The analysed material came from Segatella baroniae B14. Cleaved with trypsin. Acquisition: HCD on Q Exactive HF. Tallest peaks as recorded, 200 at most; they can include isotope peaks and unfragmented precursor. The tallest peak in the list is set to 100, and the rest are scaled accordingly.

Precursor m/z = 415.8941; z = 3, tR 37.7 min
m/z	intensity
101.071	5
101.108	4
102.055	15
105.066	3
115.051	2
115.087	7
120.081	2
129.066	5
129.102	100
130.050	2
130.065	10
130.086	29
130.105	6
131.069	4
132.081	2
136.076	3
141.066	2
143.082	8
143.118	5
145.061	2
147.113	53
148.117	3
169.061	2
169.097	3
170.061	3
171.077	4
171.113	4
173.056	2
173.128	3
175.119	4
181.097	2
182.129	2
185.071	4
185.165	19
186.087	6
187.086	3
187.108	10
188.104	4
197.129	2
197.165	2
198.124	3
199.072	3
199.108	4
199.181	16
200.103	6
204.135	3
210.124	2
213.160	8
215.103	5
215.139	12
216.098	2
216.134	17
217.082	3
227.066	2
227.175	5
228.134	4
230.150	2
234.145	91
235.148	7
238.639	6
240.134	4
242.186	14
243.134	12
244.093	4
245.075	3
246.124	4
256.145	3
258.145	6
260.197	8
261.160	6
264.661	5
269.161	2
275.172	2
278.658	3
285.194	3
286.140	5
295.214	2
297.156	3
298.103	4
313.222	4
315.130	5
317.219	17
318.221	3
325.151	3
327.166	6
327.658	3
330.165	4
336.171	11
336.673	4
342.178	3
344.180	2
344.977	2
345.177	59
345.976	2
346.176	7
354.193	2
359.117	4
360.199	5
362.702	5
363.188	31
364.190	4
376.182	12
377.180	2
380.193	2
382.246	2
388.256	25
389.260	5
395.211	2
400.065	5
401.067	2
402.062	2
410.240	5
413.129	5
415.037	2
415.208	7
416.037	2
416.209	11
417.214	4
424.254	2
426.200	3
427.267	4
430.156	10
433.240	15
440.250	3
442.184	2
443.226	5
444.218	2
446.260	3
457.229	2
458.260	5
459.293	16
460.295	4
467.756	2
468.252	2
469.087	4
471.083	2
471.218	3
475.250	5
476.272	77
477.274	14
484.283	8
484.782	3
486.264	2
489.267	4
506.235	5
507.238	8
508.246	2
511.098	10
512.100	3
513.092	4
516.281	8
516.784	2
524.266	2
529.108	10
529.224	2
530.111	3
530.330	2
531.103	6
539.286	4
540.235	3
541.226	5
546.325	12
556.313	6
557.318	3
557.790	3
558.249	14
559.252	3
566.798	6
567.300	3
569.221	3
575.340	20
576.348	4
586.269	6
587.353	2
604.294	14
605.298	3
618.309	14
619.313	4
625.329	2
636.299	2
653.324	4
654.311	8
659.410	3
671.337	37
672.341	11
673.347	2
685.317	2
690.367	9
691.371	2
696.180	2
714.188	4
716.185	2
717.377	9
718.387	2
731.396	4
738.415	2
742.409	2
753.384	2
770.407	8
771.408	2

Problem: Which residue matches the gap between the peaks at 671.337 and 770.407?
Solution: It works out to 99.070, which fits valine (V) (residue mass 99.068).

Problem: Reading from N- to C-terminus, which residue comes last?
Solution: K, that is, lysine.

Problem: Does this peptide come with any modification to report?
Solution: Nope.

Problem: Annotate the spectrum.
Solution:
147.11 y_1
234.15 y_2
363.19 y_3
476.27 y_4
238.64 y_4^2
575.34 y_5
690.37 y_6
566.80 y_10^2
242.19 b_2
313.22 b_3
427.27 b_4
556.31 b_5
278.66 b_5^2
671.34 b_6
336.17 b_6^2
770.41 b_7
129.10 y_1-H2O
130.09 y_1-NH3
216.13 y_2-H2O
345.18 y_3-H2O
458.26 y_4-H2O
557.79 y_10-H2O^2
295.21 b_3-H2O
410.24 b_4-NH3
539.29 b_5-NH3
653.32 b_6-H2O
654.31 b_6-NH3
327.17 b_6-H2O^2
327.66 b_6-NH3^2
753.38 b_7-NH3
433.24 b_8-H2O^2
742.41 a_7
185.17 int. VL-CO
186.09 int. AN
187.11 int. DV-CO
199.07 int. ES-H2O
213.16 int. VL
215.10 int. DV
215.14 int. LE-CO
216.10 int. NE-CO
217.08 int. ES
227.07 int. ED-H2O
243.13 int. LE
244.09 int. NE
245.08 int. ED
315.13 int. ANE
330.17 int. LES
359.12 int. NED
430.16 int. ANED
443.23 int. KANE
457.23 int. EDVL
101.11 imm(K)
102.06 imm(E)
148.12 y_1 isotope
235.15 y_2 isotope
336.67 b_6^2 isotope
364.19 y_3 isotope
477.27 y_4 isotope
557.32 b_5 isotope
567.30 y_10^2 isotope
576.35 y_5 isotope
672.34 b_6 isotope
673.35 b_6 2nd isotope
691.37 y_6 isotope
771.41 b_7 isotope

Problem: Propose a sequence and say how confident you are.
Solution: LKANEDVLESK
Confidence: 0.99

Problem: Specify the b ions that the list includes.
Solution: b2, b3, b4, b5, b6 and b7.

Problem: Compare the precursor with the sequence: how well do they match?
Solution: With a calculated m/z of 415.8944, the error comes to -0.6 ppm.

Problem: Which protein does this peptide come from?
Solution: Outer membrane efflux protein (PBR_0522, D8DYZ4), residues 50 to 60.